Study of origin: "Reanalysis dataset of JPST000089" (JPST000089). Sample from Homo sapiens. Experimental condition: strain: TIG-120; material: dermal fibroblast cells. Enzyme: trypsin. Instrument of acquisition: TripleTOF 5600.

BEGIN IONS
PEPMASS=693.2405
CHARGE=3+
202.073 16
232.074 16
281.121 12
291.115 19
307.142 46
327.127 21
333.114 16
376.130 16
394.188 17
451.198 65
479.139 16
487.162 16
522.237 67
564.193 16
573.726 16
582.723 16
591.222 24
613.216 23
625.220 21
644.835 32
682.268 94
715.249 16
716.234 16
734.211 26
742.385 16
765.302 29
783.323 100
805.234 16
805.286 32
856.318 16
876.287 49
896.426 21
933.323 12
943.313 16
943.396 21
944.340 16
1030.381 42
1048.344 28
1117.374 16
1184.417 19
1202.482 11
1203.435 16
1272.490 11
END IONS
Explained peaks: y2 = 307.14, y4 = 451.20, y5 = 522.24, y6 = 682.27, y7 = 783.32, y9 = 1030.38, b3 = 327.13, b4 = 487.16, b6 = 734.21, b8 = 876.29, b9 = 933.32, b10 = 1048.34, y7-18 = 765.30, y10-18^2 = 564.19, y11-18 = 1184.42, b11-18 = 1117.37, int(C[+57.0215]A) = 232.07, int(C[+57.0215]AGS) = 376.13, int(C[+57.0215]SC[+57.0215]A) = 479.14
ID: DPNC[+57.0215]SC[+57.0215]AAGDSC[+57.0215]TC[+57.0215]AGSC[+57.0215]K
Assignment confidence: 99%
Other possibilities: n/a
Monoisotopic mass: 2076.7064 Da | Intensity explained: 62% | Bonds covered: 11 of 18 | Protein: Metallothionein-2 (MT2A, P02795) | Species: Homo sapiens | Precursor neutral mass: 2076.700 Da | Residues whose order the peaks leave open: D1-N3, S5-C6, S11-C12, G16-S17, C18-K19